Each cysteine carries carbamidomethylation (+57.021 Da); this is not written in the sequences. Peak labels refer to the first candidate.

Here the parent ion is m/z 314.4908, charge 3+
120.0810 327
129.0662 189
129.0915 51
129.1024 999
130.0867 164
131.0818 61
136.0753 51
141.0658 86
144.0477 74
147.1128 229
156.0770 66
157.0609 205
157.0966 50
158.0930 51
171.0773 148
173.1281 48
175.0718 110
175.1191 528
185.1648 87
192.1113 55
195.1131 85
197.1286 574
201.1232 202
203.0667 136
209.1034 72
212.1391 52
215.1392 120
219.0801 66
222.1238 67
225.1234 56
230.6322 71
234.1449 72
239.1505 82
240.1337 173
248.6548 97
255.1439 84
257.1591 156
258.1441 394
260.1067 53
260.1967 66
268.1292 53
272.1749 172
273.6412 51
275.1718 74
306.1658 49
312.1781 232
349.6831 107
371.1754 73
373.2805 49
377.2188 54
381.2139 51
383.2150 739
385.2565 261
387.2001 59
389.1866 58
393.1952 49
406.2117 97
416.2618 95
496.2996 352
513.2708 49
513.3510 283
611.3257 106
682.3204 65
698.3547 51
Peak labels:
- y1, 147.1128
- y2, 275.1718
- y3, 406.2117
- y5, 682.3204
- b3, 389.1866
- y1-H2O, 129.1024
- y1-NH3, 130.0867
- y2-H2O, 257.1591
- y2-NH3, 258.1441
- b3-H2O, 371.1754
- imm(F), 120.0810
Leading candidate: MKEFMQK
Match confidence: high, 99%
Modifications: none | Calculated mass: 940.4510 Da | Precursor error: -0.5 ppm | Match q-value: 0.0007 | Organism: Homo sapiens | Measured neutral mass: 940.451 Da
Probable co-eluting peptide: ELSDIAHR (3+), giving y1 175.1191, y2 312.1781, y3 383.2150, y4 496.2996, y5 611.3257, y6 698.3547

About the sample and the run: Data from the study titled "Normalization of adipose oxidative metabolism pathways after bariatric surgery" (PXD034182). Sampled organism(s): Homo sapiens. The sample: material: subcutaneous abdominal adipose tissue; clinical group: morbid obesity; time: baseline (at surgery). Proteins were digested with trypsin. Peptides were fragmented with HCD and the spectra were recorded on Q Exactive HF.